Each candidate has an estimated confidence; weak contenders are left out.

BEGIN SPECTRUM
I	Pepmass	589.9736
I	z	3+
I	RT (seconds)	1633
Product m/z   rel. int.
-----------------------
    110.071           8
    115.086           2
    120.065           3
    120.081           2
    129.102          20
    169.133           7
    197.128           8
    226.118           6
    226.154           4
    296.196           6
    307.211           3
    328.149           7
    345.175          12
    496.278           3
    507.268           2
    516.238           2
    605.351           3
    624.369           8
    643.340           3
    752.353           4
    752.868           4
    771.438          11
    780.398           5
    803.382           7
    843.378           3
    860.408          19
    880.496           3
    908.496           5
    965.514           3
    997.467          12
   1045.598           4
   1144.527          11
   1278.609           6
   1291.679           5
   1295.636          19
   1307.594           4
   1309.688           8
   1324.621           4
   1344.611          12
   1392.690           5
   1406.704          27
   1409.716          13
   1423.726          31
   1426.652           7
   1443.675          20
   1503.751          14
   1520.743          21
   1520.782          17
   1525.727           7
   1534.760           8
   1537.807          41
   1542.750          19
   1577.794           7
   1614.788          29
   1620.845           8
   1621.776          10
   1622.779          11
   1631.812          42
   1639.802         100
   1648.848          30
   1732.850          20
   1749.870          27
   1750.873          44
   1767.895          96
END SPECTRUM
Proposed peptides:
- KPVVAEFHGTKDNPQT - near certain, 99%
Modifications: none
Molecular formula: C78H122N22O25
Calculated monoisotopic mass: 1766.8951 Da
Bonds covered: 12 of 15
From protein: Serotransferrin (TF, Q29443)
Residues: 96-111
Taxon: Bos taurus
Stretches of unproven order: A5-E6, T10-D12
Assigned peaks: 110.071 is immonium H, 120.065 is y1, 120.081 is immonium F, 169.133 is PV-CO internal, 197.128 is PV internal, 226.118 is PQ internal, 226.154 is b2, 296.196 is PVV internal, 307.211 is b3-H2O, 328.149 is y3-NH3, 345.175 is y3, 496.278 is PVVAE internal, 624.369 is b6, 643.340 is PVVAEF internal, 771.438 is b7, 803.382 is y7, 843.378 is y8-NH3, 860.408 is y8, 880.496 is a8, 908.496 is b8, 965.514 is b9, 997.467 is y9, 1144.527 is y10, 1291.679 is b12-H2O, 1309.688 is b12, 1344.611 is y12, 1406.704 is b13-NH3, 1423.726 is b13, 1426.652 is y13-NH3, 1443.675 is y13, 1503.751 is b14-NH3, 1520.782 is b14, 1525.727 is y14-NH3, 1542.750 is y14, 1620.845 is a15, 1622.779 is y15-NH3, 1631.812 is b15-NH3, 1639.802 is y15, 1648.848 is b15, 1767.895 is precursor

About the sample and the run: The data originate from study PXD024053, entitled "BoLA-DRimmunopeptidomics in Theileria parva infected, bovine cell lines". The sample is from Bos taurus. These are peptides measured without any protease digest.